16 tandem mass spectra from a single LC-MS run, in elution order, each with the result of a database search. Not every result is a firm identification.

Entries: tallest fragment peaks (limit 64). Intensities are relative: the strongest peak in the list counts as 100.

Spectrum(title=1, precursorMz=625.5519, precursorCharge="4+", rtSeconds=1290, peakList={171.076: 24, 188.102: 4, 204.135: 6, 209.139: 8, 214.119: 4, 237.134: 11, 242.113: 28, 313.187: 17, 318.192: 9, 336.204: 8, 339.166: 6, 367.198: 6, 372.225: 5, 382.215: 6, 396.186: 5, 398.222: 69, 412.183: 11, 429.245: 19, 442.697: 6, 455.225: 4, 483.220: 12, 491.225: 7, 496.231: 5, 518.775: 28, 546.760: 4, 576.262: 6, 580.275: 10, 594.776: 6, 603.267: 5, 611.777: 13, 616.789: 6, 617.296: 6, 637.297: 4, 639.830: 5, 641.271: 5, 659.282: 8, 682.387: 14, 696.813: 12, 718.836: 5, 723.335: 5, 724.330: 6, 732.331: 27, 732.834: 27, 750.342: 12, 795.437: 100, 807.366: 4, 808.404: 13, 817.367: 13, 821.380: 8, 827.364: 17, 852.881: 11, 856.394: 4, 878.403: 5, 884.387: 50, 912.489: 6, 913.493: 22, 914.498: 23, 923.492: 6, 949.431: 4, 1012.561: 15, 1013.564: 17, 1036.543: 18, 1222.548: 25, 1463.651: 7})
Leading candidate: no confident match

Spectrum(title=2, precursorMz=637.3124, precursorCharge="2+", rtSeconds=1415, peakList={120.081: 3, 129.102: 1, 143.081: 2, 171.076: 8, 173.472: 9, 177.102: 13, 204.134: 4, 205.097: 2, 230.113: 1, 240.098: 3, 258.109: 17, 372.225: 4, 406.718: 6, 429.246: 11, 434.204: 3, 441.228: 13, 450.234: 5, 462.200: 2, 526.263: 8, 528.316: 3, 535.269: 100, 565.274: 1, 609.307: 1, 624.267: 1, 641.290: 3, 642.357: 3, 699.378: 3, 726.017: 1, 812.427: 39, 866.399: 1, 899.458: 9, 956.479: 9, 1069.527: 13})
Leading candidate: no peptide assigned

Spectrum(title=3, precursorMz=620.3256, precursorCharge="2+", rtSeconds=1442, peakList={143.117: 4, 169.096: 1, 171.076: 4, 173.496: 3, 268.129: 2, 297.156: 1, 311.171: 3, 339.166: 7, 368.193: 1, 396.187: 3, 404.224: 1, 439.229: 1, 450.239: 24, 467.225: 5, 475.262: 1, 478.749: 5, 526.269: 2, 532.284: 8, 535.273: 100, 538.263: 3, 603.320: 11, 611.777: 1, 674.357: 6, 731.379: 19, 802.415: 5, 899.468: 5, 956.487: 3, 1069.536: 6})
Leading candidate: none found

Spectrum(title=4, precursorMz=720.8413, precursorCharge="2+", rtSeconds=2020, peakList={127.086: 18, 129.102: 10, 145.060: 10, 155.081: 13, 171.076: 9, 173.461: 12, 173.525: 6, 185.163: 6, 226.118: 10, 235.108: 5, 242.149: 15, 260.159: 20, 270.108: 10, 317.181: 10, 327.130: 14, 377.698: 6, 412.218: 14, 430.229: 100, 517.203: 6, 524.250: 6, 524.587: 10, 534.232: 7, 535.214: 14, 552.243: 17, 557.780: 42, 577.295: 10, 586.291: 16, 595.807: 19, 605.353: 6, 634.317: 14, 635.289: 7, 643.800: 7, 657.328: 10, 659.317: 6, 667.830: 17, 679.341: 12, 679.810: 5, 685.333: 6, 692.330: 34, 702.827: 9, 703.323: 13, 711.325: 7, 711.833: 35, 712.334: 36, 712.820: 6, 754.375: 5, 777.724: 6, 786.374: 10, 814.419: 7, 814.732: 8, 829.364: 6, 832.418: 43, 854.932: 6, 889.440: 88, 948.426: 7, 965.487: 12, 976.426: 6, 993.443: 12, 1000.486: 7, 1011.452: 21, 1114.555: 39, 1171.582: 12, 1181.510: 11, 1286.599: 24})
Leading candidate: not identified

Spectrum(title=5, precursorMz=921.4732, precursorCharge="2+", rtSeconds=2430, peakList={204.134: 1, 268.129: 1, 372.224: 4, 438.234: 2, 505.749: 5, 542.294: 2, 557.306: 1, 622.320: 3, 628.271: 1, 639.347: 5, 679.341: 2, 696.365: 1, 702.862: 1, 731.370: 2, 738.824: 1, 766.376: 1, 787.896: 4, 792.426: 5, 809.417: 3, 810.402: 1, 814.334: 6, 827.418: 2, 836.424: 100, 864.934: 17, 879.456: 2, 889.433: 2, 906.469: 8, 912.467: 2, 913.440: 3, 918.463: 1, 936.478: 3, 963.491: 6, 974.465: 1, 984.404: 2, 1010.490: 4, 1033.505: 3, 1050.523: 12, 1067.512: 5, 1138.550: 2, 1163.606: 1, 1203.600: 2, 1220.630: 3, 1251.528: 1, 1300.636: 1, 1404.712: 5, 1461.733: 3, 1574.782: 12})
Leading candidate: no reliable match

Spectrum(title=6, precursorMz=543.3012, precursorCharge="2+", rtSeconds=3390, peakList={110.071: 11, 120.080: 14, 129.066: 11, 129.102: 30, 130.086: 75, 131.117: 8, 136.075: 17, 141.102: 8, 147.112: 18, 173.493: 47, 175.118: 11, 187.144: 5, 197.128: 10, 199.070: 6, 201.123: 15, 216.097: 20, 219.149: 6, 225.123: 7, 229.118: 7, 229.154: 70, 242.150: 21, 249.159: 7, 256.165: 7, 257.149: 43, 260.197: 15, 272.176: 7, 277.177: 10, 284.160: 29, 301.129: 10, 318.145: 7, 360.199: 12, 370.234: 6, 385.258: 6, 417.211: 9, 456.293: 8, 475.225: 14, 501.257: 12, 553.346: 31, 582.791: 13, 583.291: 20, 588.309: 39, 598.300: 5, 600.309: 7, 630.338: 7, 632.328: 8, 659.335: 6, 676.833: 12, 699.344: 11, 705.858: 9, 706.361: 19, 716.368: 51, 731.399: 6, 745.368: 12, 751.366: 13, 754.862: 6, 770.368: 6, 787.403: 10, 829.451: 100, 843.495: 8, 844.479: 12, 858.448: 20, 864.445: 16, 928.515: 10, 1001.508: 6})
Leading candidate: no confident match

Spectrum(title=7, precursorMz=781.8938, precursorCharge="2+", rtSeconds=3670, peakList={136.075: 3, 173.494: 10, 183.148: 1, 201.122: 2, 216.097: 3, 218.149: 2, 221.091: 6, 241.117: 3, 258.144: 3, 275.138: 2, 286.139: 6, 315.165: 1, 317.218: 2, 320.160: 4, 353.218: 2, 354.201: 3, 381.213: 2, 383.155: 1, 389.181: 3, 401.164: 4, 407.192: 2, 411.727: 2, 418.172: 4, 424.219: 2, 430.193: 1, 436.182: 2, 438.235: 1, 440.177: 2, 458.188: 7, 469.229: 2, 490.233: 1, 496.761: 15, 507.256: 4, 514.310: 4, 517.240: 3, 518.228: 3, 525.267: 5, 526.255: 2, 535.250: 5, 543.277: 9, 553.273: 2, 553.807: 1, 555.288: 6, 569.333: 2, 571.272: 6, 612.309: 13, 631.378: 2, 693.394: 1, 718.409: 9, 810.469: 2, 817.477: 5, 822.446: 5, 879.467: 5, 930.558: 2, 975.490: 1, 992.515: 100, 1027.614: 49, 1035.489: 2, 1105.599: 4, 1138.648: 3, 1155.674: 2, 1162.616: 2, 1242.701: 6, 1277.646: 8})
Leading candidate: no reliable match

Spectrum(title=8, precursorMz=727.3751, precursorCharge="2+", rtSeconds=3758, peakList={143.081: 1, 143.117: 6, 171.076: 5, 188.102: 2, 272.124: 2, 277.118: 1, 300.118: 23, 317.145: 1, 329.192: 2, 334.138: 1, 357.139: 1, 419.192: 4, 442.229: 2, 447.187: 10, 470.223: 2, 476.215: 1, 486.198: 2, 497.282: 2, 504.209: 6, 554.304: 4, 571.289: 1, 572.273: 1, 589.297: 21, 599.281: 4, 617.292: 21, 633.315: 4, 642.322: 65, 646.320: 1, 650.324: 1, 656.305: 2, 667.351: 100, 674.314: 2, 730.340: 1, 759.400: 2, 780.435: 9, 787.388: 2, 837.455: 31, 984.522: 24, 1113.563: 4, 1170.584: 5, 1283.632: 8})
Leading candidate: unknown

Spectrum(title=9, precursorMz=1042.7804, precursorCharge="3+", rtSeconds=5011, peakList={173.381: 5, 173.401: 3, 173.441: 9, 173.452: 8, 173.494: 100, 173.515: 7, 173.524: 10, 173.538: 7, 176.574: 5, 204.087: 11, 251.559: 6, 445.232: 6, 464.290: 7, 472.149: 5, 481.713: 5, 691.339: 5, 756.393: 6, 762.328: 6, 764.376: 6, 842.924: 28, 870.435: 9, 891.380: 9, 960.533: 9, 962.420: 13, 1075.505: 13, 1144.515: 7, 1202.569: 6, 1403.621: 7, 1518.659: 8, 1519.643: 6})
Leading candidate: no reliable match

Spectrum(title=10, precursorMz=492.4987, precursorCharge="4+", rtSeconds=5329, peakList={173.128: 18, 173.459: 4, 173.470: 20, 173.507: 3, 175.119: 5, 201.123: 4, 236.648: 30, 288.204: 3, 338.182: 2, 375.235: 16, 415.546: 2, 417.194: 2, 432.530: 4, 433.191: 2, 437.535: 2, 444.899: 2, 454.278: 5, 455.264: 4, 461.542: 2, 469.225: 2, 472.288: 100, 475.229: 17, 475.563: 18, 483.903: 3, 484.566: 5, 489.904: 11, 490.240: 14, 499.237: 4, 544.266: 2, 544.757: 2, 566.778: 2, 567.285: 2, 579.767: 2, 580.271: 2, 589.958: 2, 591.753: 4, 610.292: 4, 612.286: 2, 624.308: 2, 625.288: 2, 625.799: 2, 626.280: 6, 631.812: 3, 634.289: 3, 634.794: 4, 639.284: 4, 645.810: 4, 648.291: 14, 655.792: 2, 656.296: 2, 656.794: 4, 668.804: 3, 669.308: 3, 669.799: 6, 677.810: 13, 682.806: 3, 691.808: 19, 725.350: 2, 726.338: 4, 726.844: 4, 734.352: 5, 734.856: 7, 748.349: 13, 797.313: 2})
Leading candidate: no reliable match

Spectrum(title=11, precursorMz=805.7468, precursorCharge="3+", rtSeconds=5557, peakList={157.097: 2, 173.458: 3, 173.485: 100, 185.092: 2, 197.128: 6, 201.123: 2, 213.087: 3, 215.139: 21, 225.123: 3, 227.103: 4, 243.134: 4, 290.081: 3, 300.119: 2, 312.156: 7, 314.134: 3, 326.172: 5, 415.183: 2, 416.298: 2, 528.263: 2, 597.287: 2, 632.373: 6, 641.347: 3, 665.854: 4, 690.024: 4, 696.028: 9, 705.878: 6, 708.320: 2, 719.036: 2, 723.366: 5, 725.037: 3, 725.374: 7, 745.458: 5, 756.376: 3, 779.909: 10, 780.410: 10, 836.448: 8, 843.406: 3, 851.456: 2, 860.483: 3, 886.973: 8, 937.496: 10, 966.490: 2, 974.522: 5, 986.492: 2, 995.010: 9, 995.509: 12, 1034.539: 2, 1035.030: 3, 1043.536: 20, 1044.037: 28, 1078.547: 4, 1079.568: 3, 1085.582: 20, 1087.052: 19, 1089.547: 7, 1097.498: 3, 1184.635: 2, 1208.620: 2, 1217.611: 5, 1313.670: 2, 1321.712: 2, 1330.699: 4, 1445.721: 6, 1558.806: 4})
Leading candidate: unknown

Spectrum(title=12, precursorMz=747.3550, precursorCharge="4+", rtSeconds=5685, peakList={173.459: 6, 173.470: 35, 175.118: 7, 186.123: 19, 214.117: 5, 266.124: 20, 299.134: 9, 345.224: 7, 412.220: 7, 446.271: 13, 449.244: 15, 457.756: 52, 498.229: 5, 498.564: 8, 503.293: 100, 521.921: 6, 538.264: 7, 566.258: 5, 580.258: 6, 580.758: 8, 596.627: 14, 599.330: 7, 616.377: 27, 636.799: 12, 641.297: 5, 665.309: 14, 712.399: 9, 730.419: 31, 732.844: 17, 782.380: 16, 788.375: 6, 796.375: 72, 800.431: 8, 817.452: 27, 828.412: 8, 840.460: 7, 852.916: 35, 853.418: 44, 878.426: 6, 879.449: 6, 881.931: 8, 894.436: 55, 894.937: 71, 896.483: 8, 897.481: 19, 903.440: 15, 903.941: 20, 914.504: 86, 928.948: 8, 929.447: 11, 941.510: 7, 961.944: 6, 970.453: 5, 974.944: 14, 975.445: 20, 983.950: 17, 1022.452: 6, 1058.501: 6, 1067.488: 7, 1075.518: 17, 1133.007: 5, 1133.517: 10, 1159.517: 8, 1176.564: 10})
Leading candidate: no peptide assigned

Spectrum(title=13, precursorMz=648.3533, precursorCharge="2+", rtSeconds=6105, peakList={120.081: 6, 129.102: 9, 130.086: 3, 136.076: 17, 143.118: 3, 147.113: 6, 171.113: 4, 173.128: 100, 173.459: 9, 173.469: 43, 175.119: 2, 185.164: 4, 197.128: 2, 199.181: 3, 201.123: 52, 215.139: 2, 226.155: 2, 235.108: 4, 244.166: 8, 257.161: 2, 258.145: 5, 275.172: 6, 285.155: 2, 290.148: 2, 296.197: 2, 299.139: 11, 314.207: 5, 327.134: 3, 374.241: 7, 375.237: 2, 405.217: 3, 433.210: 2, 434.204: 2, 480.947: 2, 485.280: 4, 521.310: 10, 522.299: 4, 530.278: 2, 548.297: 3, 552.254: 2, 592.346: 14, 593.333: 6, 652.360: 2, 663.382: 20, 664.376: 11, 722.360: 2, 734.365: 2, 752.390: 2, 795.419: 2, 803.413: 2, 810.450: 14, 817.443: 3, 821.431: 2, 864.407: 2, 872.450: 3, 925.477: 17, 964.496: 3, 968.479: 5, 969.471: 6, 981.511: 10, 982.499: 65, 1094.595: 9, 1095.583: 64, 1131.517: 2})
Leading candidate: no reliable match

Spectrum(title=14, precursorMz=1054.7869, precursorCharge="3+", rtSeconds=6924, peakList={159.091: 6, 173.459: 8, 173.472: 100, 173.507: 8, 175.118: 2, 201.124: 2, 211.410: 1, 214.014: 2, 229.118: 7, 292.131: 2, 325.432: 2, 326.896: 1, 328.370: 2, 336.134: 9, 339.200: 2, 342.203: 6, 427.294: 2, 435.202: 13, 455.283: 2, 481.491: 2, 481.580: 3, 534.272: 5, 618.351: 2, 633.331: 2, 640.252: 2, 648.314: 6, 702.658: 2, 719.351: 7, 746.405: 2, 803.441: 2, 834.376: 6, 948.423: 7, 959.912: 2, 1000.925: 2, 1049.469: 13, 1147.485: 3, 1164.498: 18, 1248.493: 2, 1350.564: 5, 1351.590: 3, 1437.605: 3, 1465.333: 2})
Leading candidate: no peptide assigned

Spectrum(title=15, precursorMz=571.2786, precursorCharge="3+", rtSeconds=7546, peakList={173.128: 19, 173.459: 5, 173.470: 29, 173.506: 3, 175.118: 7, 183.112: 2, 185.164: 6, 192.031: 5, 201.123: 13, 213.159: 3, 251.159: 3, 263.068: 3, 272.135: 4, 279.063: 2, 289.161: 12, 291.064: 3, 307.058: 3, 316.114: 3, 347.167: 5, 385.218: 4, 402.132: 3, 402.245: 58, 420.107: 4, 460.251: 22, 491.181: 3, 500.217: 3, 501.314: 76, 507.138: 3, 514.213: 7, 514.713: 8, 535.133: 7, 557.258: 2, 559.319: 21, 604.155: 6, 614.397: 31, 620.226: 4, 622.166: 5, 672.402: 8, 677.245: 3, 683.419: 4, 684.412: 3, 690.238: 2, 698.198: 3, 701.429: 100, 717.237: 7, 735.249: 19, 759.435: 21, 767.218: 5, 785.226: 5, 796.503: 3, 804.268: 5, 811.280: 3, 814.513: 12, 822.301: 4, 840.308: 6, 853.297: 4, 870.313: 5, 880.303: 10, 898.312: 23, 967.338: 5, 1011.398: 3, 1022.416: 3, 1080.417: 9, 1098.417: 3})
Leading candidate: no confident match

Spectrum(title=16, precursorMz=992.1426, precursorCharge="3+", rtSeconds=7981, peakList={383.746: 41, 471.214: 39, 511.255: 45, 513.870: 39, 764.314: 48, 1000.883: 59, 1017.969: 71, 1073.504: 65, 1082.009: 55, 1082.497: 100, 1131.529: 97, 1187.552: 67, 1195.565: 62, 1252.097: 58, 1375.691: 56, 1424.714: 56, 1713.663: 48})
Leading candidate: NDLQLQVQAEADSLADAEERC(cm)DQLIK selected as M+1 (unlikely)
Fragment assignments: b4 = 471.214, y18^2 = 1017.969, y19-17^2 = 1073.504, y19^2 = 1082.009, y20^2 = 1131.529, y21^2 = 1195.565, y22^2 = 1252.097

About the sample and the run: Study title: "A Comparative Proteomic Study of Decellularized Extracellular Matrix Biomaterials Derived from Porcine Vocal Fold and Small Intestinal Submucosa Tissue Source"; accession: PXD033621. Material from Sus scrofa was analysed. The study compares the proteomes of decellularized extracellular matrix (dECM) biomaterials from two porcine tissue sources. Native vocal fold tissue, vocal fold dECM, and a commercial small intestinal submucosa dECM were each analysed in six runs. Conditions of this sample: material: vocal fold; treatment: native (not decellularized). Protein cleavage by trypsin. Instrument used: Orbitrap Fusion.